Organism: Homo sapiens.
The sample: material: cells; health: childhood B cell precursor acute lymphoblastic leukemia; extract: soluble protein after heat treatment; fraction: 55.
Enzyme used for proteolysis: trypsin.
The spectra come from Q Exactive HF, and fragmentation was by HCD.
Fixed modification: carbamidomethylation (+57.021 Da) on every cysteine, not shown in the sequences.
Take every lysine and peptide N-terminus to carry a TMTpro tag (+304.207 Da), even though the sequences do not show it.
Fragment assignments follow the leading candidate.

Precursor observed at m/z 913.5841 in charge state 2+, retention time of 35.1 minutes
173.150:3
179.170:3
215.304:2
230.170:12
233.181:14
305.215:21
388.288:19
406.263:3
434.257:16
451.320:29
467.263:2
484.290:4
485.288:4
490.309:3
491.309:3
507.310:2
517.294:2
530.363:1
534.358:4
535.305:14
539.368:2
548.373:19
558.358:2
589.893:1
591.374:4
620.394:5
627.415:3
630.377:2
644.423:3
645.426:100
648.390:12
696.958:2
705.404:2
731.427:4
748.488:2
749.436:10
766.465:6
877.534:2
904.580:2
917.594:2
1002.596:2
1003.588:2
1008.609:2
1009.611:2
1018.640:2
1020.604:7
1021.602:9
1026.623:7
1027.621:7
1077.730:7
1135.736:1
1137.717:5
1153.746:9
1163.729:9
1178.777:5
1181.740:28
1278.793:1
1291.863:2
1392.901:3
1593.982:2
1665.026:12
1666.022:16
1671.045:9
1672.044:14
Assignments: 451.320 = y1; 548.373 = y2; 645.426 = y3; 1077.730 = y4; 539.368 = y4++; 1178.777 = y5; 589.893 = y5++; 1291.863 = y6; 1392.901 = y7; 696.958 = y7++; 434.257 = b1; 535.305 = b2; 648.390 = b3; 749.436 = b4; 1181.740 = b5; 591.374 = b5++; 1278.793 = b6; 530.363 = y2-H2O; 627.415 = y3-H2O; 517.294 = b2-H2O; 630.377 = b3-H2O; 731.427 = b4-H2O; 1163.729 = b5-H2O; 406.263 = a1; 507.310 = a2; 620.394 = a3; 1153.746 = a5; 904.580 = precursor-H2O++; 534.358 = int TK; 748.488 = int TITK; 305.215 = whole tag
Call: ETITKPPK
Probability: 99%
Elemental formula: C65[13C]21H147N13[15N]6O22; Precursor error: +2.3 ppm; Cleavages seen: 7 of 7; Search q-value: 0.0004; Protein match: Elongation factor-like GTPase 1 (EFL1, Q7Z2Z2); Position in protein: 694-701; Neutral mass: 1825.154 Da; Stretches of unproven order: none